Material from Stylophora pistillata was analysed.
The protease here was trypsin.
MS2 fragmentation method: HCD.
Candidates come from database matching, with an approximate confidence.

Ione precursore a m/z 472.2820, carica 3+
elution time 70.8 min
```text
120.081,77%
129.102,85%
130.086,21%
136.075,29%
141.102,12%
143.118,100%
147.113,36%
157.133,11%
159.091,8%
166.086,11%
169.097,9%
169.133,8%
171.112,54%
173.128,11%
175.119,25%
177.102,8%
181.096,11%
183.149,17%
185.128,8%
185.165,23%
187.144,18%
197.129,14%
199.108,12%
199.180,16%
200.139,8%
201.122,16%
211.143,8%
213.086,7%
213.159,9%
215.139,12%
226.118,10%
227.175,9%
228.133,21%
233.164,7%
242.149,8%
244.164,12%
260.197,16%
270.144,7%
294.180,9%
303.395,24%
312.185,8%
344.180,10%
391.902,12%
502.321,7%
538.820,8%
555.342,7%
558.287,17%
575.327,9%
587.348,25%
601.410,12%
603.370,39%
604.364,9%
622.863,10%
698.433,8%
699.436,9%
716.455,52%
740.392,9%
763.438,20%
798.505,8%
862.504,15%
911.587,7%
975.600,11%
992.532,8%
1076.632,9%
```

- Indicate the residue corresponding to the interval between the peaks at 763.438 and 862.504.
  Spacing 99.066 -> valine (V), residue mass 99.068.

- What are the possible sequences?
  * GIAPTLVDLIM[Oxidation]KK	firm, 99%

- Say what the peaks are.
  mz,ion
129.10,y1-H2O
130.09,y1-NH3
143.12,a2
147.11,y1
171.11,b2
242.15,b3
270.14,internal APT
391.90,y10³⁺
538.82,y9²⁺
587.35,y10²⁺
622.86,y11²⁺
699.44,y6-CH4SO
763.44,y6
798.51,y7-CH4SO
862.50,y7
911.59,y8-CH4SO
1076.63,y9